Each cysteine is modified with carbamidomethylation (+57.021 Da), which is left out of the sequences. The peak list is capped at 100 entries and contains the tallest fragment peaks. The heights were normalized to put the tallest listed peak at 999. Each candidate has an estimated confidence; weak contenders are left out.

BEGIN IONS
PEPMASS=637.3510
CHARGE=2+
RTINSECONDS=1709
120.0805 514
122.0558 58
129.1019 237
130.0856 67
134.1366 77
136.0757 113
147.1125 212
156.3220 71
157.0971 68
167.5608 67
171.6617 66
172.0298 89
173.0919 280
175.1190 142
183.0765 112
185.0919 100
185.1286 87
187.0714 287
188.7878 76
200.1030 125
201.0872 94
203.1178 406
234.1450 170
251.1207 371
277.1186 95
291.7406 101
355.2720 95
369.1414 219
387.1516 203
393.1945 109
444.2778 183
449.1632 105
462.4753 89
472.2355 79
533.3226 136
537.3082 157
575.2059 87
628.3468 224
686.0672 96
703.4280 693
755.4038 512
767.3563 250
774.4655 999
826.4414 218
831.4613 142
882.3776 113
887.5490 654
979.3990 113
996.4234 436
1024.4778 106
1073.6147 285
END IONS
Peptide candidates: {"EAGEIAGLKVMR": "99%"}
Precursor mass error: +1.1 ppm
Explained intensity: 46%
Protein: Chaperone protein DnaK (dnaK, A5FGL1)
Location: 154-165
Observed mass: 1272.687 Da
Peak annotations:
- a2, 173.0919
- y1, 175.1190
- b2-H2O, 183.0765
- internal IA, 185.1286
- internal GE, 187.0714
- b2, 201.0872
- b4-H2O, 369.1414
- b4, 387.1516
- y8++, 444.2778
- y4, 533.3226
- y10++, 537.3082
- prec-H2O++, 628.3468
- y6, 703.4280
- y7, 774.4655
- y8, 887.5490
- y10, 1073.6147

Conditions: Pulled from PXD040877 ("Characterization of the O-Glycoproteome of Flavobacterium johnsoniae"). This sample is of Flavobacterium johnsoniae UW101 origin. Sample conditions: strain: UW101; extract: SDS-PAGE gel bands, trypsin digest. The proteins had been digested by trypsin. Instrument for these spectra: Orbitrap Fusion Lumos.